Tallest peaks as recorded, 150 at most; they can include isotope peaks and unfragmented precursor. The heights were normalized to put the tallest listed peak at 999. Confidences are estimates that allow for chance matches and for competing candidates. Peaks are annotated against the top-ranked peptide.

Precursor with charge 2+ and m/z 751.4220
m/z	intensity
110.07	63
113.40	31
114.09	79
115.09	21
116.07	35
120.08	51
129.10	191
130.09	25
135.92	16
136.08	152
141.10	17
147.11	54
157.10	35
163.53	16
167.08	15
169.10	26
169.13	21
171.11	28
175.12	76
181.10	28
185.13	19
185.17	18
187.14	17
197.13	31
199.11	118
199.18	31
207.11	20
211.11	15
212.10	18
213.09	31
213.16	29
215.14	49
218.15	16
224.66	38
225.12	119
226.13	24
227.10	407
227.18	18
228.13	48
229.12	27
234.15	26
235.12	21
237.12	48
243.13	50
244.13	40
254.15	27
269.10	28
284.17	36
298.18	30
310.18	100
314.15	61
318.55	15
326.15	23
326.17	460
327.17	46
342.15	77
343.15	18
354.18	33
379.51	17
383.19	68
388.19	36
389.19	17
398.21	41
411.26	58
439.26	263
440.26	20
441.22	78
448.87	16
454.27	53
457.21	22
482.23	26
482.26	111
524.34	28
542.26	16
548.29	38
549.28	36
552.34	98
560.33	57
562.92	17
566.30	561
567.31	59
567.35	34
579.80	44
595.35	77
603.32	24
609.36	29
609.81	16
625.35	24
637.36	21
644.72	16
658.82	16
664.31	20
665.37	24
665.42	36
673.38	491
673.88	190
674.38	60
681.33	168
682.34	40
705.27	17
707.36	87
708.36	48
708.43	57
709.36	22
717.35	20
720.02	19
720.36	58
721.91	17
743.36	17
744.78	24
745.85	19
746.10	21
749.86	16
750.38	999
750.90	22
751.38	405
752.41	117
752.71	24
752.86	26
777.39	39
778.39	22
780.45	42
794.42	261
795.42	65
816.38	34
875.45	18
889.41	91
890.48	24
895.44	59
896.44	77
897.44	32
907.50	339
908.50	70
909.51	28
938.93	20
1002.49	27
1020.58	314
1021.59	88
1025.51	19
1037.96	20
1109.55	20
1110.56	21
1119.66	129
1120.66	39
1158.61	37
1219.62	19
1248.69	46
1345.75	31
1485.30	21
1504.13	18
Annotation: immonium H 110.07, a2+ 129.10, y1-NH3+ 130.09, int. PA-CO 141.10, y1+ 147.11, b2+ 157.10, int. PA 169.10, int. VP-CO 169.13, int. VI-CO 185.17, int. VP 197.13, int. PE-CO 199.11, int. II-CO 199.18, int. EV-H2O 211.11, int. DP 213.09, int. VI 213.16, int. PE 227.10, int. II 227.18, int. EV 229.12, b3+ 254.15, y2+ 284.17, int. VPE 326.17, int. VPE isotope 327.17, b4+ 383.19, y3+ 398.21, int. PEVI 439.26, int. PEVI isotope 440.26, a5+ 454.27, b5+ 482.26, y5-NH3+ 549.28, int. PEVII 552.34, y10++ 560.33, y5+ 566.30, y5+ isotope 567.31, a6+ 567.35, b6+ 595.35, y6-NH3+ 664.31, int. PEVIII 665.42, y12++ 673.38, y12++ isotope 673.88, y12++ 2nd isotope 674.38, y6+ 681.33, y6+ isotope 682.34, b7+ 708.43, y7-NH3+ 777.39, y7-NH3+ isotope 778.39, y7+ 794.42, y7+ isotope 795.42, y8+ 907.50, y8+ isotope 908.50, y9+ 1020.58, y9+ isotope 1021.59, y10+ 1119.66, y10+ isotope 1120.66, y11+ 1248.69, y12+ 1345.75
Match: GVPEVIIIDPANHK (99%)
Modified residues: none
Precursor mass error: -0.4 ppm
Intensity explained: 55%
Protein match: Filamin-A (cher, Q9VEN1)
Measured neutral mass: 1500.829 Da

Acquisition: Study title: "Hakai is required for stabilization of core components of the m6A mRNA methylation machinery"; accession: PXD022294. Sampled organism(s): Drosophila melanogaster. Conditions of this sample: strain: S2R+; material: cells; genotype: control knockdown (lacZ dsRNA). Peptides were generated by digestion with trypsin. Fragmentation: HCD; instrument: Q Exactive Plus.